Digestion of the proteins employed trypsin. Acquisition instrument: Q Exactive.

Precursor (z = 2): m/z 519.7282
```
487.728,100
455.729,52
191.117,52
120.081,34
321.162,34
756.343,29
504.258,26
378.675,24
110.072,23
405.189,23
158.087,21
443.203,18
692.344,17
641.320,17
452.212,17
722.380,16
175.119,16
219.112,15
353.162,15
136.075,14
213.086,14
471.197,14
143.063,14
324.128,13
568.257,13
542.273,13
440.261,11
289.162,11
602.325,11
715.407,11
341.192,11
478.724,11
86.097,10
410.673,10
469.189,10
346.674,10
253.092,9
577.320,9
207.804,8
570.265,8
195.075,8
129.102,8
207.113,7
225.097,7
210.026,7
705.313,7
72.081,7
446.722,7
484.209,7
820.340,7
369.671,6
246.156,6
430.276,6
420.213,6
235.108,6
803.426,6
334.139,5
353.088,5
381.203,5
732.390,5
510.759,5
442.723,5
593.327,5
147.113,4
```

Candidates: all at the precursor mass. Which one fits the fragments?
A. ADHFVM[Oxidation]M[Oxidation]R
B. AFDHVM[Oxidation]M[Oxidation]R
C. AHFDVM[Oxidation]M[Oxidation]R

Final answer: B, AFDHVM[Oxidation]M[Oxidation]R. How many b and y ions match? 7 for A, 12 for B and 6 for C.

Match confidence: high, 99%
Annotation:
* 72.081 = immonium V
* 110.072 = immonium H
* 120.081 = immonium F
* 175.119 = y1+
* 191.117 = a2+
* 219.112 = b2+
* 321.162 = y5-CH4SO++
* 334.139 = b3+
* 353.162 = y5++
* 378.675 = y6-CH4SO++
* 405.189 = y3-CH4SO+
* 410.673 = y6++
* 443.203 = a4+
* 452.212 = y7-CH4SO++
* 469.189 = y3+
* 471.197 = b4+
* 484.209 = y7++
* 487.728 = prec-CH4SO++
* 504.258 = y4-CH4SO+
* 542.273 = a5+
* 568.257 = y4+
* 570.265 = b5+
* 641.320 = y5-CH4SO+
* 705.313 = y5+
* 756.343 = y6-CH4SO+
* 820.340 = y6+